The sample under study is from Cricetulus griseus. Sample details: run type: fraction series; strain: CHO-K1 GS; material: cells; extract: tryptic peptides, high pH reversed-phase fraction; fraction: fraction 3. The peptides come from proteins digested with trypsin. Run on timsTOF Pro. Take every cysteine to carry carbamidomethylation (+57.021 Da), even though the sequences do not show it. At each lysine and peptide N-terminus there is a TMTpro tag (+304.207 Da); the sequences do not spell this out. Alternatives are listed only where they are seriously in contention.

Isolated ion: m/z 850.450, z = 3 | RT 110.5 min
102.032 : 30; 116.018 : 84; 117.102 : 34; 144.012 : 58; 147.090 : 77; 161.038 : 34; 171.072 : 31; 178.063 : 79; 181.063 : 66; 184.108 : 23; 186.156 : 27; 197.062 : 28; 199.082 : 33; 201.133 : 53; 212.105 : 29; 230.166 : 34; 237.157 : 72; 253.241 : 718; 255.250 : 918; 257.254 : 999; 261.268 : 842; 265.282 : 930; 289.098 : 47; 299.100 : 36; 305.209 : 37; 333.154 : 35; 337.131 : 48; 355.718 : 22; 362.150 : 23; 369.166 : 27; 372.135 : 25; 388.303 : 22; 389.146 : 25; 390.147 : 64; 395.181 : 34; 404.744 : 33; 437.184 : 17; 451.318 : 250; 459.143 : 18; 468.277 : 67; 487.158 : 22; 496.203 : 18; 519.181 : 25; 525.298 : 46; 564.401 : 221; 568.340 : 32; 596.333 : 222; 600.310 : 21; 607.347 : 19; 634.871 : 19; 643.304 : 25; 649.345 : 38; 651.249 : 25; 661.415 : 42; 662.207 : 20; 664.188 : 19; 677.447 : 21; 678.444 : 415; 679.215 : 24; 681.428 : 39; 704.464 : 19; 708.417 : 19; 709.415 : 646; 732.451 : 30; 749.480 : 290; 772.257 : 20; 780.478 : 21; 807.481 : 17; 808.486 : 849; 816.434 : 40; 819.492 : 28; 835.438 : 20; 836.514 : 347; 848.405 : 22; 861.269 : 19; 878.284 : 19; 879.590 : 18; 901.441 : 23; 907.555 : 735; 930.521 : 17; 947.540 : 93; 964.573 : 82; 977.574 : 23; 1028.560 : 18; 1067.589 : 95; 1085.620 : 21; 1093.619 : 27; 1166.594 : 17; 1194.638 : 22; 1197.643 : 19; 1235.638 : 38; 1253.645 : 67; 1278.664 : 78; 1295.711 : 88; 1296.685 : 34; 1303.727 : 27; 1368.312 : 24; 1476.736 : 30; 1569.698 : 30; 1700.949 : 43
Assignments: b5 808.486 | b6 907.555 | b4 709.415 | y3 678.444 | y5 836.514 | y4 749.480 | y1 451.318 | b3 596.333 | y2 564.401 | b7 1067.589 | y6-17 947.540 | y6 964.573 | y8 1253.645 | b1 468.277 | internal-CQ 289.098 | b2 525.298 | y3-17 661.415 | a4 681.428 | y8-18 1235.638 | b9 1296.685 | a3 568.340 | y4-17 732.451 | y5-17 819.492 | y7 1093.619
Candidate: YGALVVCQTCEQSANLK
Confidence: very high
Calculated mass: 2548.3275 Da; Matched intensity: 42%; Cleavages seen: 15 of 16; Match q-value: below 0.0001; Precursor neutral mass: 2548.328 Da; Order not fixed by the main ion series: Q8-T9